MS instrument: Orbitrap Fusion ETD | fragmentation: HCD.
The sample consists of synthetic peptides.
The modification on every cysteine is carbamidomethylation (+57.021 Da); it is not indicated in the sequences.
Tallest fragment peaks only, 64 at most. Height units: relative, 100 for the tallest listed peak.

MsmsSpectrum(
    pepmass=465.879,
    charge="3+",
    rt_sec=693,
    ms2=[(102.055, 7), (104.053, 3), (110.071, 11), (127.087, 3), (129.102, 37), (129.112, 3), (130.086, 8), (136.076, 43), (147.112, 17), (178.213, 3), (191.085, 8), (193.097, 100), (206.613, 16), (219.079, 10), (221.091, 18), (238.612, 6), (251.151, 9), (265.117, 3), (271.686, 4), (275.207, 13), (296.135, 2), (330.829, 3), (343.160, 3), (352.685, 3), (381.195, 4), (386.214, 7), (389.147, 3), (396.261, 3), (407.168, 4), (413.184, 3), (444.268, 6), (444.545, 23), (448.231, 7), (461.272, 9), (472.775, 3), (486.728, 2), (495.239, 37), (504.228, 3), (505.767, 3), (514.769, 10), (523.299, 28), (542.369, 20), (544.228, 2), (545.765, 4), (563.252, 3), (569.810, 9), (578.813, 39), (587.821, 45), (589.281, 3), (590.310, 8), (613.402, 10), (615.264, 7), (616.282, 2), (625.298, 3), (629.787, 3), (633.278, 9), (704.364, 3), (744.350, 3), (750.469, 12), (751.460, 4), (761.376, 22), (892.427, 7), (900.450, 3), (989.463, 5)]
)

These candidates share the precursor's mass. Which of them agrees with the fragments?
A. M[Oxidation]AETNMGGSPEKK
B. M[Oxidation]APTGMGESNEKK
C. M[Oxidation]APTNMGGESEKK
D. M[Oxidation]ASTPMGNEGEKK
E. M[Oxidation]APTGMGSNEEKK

It's D: M[Oxidation]ASTPMGNEGEKK.

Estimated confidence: firm
Interpreted peaks:
102.055 → immonium E
104.053 → immonium M
129.102 → y1-H2O
130.086 → y1-NH3
147.112 → y1
191.085 → a2
219.079 → b2
275.207 → y2
343.160 → b4-CH4SO
352.685 → y6++
381.195 → y7++
389.147 → b4-H2O
407.168 → b4
444.545 → parent-CH4SO+++
461.272 → y4
486.728 → y9-NH3++
495.239 → y9++
504.228 → b5
545.765 → y10++
589.281 → y11++
590.310 → y5
616.282 → y12-NH3++
704.364 → y6
744.350 → y7-NH3
761.376 → y7
892.427 → y8
989.463 → y9